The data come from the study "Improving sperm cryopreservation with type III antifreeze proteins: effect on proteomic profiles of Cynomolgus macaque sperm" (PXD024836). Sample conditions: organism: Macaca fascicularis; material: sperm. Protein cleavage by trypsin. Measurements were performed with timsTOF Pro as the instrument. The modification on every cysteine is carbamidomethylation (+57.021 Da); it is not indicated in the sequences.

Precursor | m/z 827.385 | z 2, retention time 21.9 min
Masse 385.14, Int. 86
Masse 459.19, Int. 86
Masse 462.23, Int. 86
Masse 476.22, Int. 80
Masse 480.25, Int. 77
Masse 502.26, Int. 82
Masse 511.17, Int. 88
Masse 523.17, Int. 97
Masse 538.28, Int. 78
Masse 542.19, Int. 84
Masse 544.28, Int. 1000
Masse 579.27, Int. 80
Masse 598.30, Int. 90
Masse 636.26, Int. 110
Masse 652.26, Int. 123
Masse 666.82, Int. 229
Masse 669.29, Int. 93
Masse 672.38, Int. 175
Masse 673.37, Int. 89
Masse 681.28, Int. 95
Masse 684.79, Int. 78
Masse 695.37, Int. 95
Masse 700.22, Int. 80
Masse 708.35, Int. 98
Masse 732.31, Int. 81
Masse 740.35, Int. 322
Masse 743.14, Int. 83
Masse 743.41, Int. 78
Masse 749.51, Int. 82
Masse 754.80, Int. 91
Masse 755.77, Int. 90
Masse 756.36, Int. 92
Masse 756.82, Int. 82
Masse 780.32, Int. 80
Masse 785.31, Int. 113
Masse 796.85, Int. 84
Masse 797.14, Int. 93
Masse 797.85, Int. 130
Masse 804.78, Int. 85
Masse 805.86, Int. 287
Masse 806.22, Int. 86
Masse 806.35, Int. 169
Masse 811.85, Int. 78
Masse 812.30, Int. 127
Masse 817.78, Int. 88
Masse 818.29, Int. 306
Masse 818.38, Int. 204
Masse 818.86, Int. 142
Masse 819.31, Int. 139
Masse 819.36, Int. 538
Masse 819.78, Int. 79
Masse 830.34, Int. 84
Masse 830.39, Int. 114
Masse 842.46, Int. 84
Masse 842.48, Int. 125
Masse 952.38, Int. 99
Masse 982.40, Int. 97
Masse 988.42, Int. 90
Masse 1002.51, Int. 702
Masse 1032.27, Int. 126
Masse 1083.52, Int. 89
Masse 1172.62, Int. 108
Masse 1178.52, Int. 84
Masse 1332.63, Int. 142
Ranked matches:
- SSFCGICGLKPTGNR (confidence 99%)
PTMs: only the fixed ones
Molecular formula: C68H112N22O22S2
Calculated monoisotopic mass: 1652.7763 Da
Explained intensity: 39%
Bonds covered: 7 of 14
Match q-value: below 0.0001
Precursor neutral mass: 1652.755 Da
Peptide ends: one end was not made by the enzyme
Stretches of unproven order: S1-F3, G5-I6, G8-L9, P11-N14
Annotation:
Masse 385.14, Int. 86 ?
Masse 459.19, Int. 86 ?
Masse 462.23, Int. 86 ?
Masse 476.22, Int. 80 ?
Masse 480.25, Int. 77 ?
Masse 502.26, Int. 82 ?
Masse 511.17, Int. 88 ?
Masse 523.17, Int. 97 ?
Masse 538.28, Int. 78 ?
Masse 542.19, Int. 84 ?
Masse 544.28, Int. 1000 y5
Masse 579.27, Int. 80 ?
Masse 598.30, Int. 90 ?
Masse 636.26, Int. 110 ?
Masse 652.26, Int. 123 b6
Masse 666.82, Int. 229 y12²⁺
Masse 669.29, Int. 93 ?
Masse 672.38, Int. 175 y6
Masse 673.37, Int. 89 ?
Masse 681.28, Int. 95 ?
Masse 684.79, Int. 78 ?
Masse 695.37, Int. 95 ?
Masse 700.22, Int. 80 ?
Masse 708.35, Int. 98 ?
Masse 732.31, Int. 81 ?
Masse 740.35, Int. 322 b14²⁺
Masse 743.14, Int. 83 ?
Masse 743.41, Int. 78 ?
Masse 749.51, Int. 82 ?
Masse 754.80, Int. 91 ?
Masse 755.77, Int. 90 ?
Masse 756.36, Int. 92 ?
Masse 756.82, Int. 82 ?
Masse 780.32, Int. 80 ?
Masse 785.31, Int. 113 ?
Masse 796.85, Int. 84 ?
Masse 797.14, Int. 93 ?
Masse 797.85, Int. 130 ?
Masse 804.78, Int. 85 ?
Masse 805.86, Int. 287 ?
Masse 806.22, Int. 86 ?
Masse 806.35, Int. 169 ?
Masse 811.85, Int. 78 ?
Masse 812.30, Int. 127 b7
Masse 817.78, Int. 88 ?
Masse 818.29, Int. 306 ?
Masse 818.38, Int. 204 precursor-H2O²⁺
Masse 818.86, Int. 142 precursor-NH3²⁺
Masse 819.31, Int. 139 ?
Masse 819.36, Int. 538 ?
Masse 819.78, Int. 79 ?
Masse 830.34, Int. 84 ?
Masse 830.39, Int. 114 ?
Masse 842.46, Int. 84 ?
Masse 842.48, Int. 125 y8
Masse 952.38, Int. 99 ?
Masse 982.40, Int. 97 b9
Masse 988.42, Int. 90 ?
Masse 1002.51, Int. 702 y9
Masse 1032.27, Int. 126 ?
Masse 1083.52, Int. 89 ?
Masse 1172.62, Int. 108 y11
Masse 1178.52, Int. 84 ?
Masse 1332.63, Int. 142 y12